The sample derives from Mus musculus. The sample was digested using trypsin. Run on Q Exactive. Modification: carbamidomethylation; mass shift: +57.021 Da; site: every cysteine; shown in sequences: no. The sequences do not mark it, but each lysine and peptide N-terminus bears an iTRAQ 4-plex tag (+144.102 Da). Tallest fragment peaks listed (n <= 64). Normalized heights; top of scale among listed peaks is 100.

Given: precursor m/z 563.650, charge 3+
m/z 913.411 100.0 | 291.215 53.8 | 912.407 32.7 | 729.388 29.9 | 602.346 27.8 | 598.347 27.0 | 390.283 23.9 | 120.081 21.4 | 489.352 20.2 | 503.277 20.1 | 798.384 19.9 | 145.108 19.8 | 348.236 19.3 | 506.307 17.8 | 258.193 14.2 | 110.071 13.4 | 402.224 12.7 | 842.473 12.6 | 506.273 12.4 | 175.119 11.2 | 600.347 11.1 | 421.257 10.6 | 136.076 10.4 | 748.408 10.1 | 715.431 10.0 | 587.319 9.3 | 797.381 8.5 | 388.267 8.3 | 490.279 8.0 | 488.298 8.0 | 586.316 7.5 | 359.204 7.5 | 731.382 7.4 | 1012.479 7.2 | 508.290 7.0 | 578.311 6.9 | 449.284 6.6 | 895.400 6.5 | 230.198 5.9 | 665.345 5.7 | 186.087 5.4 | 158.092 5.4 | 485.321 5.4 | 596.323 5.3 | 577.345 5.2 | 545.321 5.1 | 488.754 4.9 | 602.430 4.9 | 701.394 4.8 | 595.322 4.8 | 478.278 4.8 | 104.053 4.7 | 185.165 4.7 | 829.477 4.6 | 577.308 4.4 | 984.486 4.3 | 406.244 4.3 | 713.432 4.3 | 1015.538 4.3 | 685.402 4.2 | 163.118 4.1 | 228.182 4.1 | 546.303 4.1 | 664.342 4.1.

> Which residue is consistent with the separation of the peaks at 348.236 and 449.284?
The gap comes to 101.048. The residue that fits is threonine (T), residue mass 101.048.

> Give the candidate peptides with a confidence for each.
AWPVMLVGNAGTGK (confident, 99%)

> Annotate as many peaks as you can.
{"104.05": "M immonium", "145.11": "intact tag", "291.22": "y1", "348.24": "y2", "402.22": "b2", "449.28": "y3", "488.30": "y4-18", "506.31": "y4", "546.30": "y10^2+", "577.35": "y5", "587.32": "y11-17^2+", "598.35": "b4", "701.39": "a5", "729.39": "b5", "731.38": "y7-17", "748.41": "y7", "842.47": "b6"}

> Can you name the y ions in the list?
y1, y2, y3, y4, y5, y7 and y10.

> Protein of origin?
Dynein axonemal heavy chain 17 (Dnah17, Q69Z23), residues 2432 to 2445.

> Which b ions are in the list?
b2, b4, b5 and b6.